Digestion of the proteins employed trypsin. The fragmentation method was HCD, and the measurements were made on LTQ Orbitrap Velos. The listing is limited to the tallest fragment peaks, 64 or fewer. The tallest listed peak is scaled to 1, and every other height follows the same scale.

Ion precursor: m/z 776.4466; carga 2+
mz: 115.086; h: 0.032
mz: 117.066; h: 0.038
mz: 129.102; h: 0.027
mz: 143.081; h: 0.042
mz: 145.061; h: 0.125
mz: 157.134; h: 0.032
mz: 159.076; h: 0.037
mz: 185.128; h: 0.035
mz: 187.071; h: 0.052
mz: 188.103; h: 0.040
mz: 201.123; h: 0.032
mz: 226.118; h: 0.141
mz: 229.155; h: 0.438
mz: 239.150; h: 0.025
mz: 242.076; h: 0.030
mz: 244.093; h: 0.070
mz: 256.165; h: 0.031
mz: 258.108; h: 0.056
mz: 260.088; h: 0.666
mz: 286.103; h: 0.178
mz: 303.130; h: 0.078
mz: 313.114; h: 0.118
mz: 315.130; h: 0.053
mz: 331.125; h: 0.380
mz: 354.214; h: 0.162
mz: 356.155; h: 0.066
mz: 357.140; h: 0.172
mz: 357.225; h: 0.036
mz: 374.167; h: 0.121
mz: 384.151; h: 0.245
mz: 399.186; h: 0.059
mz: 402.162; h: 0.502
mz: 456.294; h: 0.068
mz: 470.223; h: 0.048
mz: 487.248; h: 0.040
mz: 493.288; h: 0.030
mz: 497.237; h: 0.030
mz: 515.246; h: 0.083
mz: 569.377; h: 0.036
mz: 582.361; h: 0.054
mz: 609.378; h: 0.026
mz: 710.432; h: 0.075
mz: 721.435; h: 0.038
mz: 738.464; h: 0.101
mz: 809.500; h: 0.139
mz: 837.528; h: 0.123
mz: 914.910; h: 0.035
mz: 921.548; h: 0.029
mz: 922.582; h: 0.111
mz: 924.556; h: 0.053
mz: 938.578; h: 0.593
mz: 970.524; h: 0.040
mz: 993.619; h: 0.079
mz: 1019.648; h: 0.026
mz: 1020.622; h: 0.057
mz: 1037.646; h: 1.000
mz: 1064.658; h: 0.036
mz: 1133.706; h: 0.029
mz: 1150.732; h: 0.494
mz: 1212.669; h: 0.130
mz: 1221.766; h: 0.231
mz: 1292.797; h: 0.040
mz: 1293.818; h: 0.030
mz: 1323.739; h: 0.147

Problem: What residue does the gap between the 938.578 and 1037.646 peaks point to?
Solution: Observed difference: 99.068. Matching residue: valine (V). Residue mass: 99.068.

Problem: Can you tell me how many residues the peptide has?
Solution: Its length is 15 residues.

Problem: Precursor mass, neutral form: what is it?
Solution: Multiplying (m/z − 1.00728) by 2 gives a neutral mass of 1550.879 Da.

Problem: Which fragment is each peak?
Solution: 115.086 is internal-AA-CO | 117.066 is a2 | 143.081 is internal-AA | 145.061 is b2 | 157.134 is internal-AI-CO | 159.076 is internal-DA-CO | 185.128 is internal-AI | 187.071 is internal-DA | 201.123 is internal-VT | 226.118 is internal-PQ | 229.155 is y2 | 242.076 is b3-H2O | 244.093 is internal-GDA | 256.165 is internal-AAI | 258.108 is internal-DAA | 260.088 is b3 | 303.130 is a4 | 313.114 is b4-H2O | 315.130 is internal-GDAA | 331.125 is b4 | 354.214 is internal-PQK | 357.225 is internal-TVR | 374.167 is a5 | 384.151 is b5-H2O | 402.162 is b5 | 456.294 is internal-VTVR | 487.248 is a6 | 497.237 is b6-H2O | 515.246 is b6 | 582.361 is y5 | 721.435 is y6-NH3 | 738.464 is y6 | 837.528 is y7 | 921.548 is y8-NH3 | 938.578 is y8 | 970.524 is b10 | 1020.622 is y9-NH3 | 1037.646 is y9 | 1133.706 is y10-NH3 | 1150.732 is y10 | 1221.766 is y11 | 1292.797 is y12 | 1323.739 is b13

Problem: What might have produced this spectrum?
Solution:
  SGDAAIVTVRPQKPL: 0.99

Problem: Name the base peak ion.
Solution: m/z 1037.646 is y9: the last 9 residues (VTVRPQKPL), charge 1+.

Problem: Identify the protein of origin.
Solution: Elongation factor 1-alpha (tuf, A0A6C0USX6), residues 373 to 387; number of other genes with the same peptide: 1.

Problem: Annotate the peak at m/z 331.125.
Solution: The peak at m/z 331.125 is the ion b4, which here means the first 4 residues (SGDA), charge 1+.